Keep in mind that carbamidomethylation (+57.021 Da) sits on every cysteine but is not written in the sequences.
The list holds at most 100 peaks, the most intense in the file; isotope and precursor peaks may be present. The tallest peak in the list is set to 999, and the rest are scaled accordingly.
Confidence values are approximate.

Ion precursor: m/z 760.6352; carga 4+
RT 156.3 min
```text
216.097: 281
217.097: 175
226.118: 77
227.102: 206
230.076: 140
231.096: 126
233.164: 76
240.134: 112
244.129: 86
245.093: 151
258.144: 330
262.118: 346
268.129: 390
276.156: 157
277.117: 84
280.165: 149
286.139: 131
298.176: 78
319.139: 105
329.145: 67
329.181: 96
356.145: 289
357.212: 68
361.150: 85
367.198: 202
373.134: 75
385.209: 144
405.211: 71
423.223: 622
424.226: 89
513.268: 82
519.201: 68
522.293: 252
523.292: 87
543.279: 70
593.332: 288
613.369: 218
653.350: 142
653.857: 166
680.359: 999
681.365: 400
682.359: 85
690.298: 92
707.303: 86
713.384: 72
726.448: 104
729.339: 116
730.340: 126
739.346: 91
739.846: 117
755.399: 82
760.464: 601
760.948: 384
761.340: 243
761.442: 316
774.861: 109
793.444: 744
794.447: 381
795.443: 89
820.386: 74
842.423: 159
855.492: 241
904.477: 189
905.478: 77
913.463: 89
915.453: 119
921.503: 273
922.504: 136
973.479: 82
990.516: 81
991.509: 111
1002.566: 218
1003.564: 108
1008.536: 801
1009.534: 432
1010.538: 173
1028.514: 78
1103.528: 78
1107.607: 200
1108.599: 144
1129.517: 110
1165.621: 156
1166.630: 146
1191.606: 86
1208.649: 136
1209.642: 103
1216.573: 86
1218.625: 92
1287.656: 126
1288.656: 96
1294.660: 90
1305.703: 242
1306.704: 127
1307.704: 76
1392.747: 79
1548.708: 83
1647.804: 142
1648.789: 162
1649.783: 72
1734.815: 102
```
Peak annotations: y(2) +EK 276.156, y(3) +F 423.223, y(4) +V 522.293, y(5) +A 593.332, y(6) +S 680.359, y(7) +L 793.444, y(8) +Q 921.503, y(9) +S 1008.536, y(10) +V 1107.607, y(11) +T 1208.649, y(12) +P 1305.703, y(12)++ 653.350, y(13) +S 1392.747, b(2) +FN 262.118, b(3) +G 319.139, b(7) 707.303, b(8) +L 820.386, b(14)++ 739.346, b(15) +A 1548.708, b(15)++ 774.861, b(16) +V 1647.804, b(17) +S 1734.815, y(2)-H2O 258.144, y(3)-H2O 405.211, y(8)-NH3 904.477, y(9)-H2O 990.516, y(9)-NH3 991.509, y(11)-NH3 1191.606, b(2)-NH3 245.093, b(14)-H2O++ 730.340, int SQ 216.097, int TE 231.096, int DK 244.129, int FE 277.117, int PTV-H2O 280.165, int DAV 286.139, int PTV 298.176, int SQL 329.181, int LDK 357.212, int DADA 373.134, int VSPT 385.209, int PTVSQ 513.268, y(3) iso1 424.226, y(4) iso1 523.292, y(12)++ iso1 653.857, y(6) iso1 681.365, b(14)++ iso1 739.846, y(7) iso1 794.447, y(8)-NH3 iso1 905.478, y(8) iso1 922.504, y(9) iso1 1009.534, y(9) iso2 1010.538, y(11) iso1 1209.642, y(12) iso1 1306.704, y(12) iso2 1307.704
Suggested sequence: FNGSTEALDKLDADAVSPTVSQLSAVFEK
Certainty: confident, 99%
Explained intensity: 62%
From protein: Neurabin-2 (Ppp1r9b, Q6R891)
Position in protein: 189-217
Taxon: Mus musculus
Measured neutral mass: 3038.512 Da
Residues whose order the peaks leave open: F1-N2, S4-A7, D9-D14, E28-K29

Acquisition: Origin (species): Mus musculus. Conditions of this sample: material: whole brain lysate immunoprecipitate; treatment: anti-Gαo IP, GTPγS; dose: 100 µM nucleotide; extract: gel plug in-gel tryptic digest. Proteolysis: trypsin. For these measurements the instrument was Q Exactive Plus.